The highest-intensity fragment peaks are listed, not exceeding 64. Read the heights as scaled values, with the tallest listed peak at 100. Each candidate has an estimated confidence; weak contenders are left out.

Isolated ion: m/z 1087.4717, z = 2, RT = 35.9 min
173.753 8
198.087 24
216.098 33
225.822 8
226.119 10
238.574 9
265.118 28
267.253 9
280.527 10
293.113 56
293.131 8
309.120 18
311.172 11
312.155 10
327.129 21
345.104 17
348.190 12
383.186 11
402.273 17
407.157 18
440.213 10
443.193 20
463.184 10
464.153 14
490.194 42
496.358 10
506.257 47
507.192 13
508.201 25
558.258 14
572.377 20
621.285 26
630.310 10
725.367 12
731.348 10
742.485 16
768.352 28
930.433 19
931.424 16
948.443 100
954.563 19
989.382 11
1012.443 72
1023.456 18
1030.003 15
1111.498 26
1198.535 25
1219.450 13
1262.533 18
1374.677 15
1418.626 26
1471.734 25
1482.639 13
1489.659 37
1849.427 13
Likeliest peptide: YENTIAGYSYPM(+15.99)FN(+0.98)GTSNK
How sure: probable
Next best: YENTIAGYSYP(+15.99)MFN(+0.98)GTSNK (outside chance)
Localization is not certain.
PTMs: oxidation on M12 and deamidation on N14 | Chemical formula: C96H136N22O34S | Error: -1.0 ppm | Cleavages seen: 10 of 18 | Species: Flavobacterium johnsoniae
Assigned peaks for the first candidate:
173.753 8 n/a
198.087 24 n/a
216.098 33 n/a
225.822 8 n/a
226.119 10 n/a
238.574 9 n/a
265.118 28 a2+
267.253 9 n/a
280.527 10 n/a
293.113 56 b2+
293.131 8 n/a
309.120 18 n/a
311.172 11 n/a
312.155 10 n/a
327.129 21 n/a
345.104 17 n/a
348.190 12 y3+
383.186 11 n/a
402.273 17 n/a
407.157 18 b3+
440.213 10 n/a
443.193 20 n/a
463.184 10 n/a
464.153 14 n/a
490.194 42 b4-H2O+
496.358 10 n/a
506.257 47 y5+
507.192 13 internal-PM(+15.99)FN(+0.98)
508.201 25 b4+
558.258 14 n/a
572.377 20 n/a
621.285 26 b5+
630.310 10 n/a
725.367 12 n/a
731.348 10 b7-H2O+
742.485 16 n/a
768.352 28 y7+
930.433 19 n/a
931.424 16 n/a
948.443 100 y9-CH4SO+
954.563 19 n/a
989.382 11 n/a
1012.443 72 y9+
1023.456 18 n/a
1030.003 15 n/a
1111.498 26 n/a
1198.535 25 y11-CH4SO+
1219.450 13 n/a
1262.533 18 y11+
1374.677 15 n/a
1418.626 26 y13-CH4SO+
1471.734 25 n/a
1482.639 13 y13+
1489.659 37 y14-CH4SO+
1849.427 13 n/a

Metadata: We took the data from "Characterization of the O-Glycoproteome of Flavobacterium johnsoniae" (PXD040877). Source organism: Flavobacterium johnsoniae UW101. The sample: strain: UW101; extract: SDS-PAGE gel bands, trypsin digest. Cleaved with trypsin. Run on Orbitrap Fusion Lumos.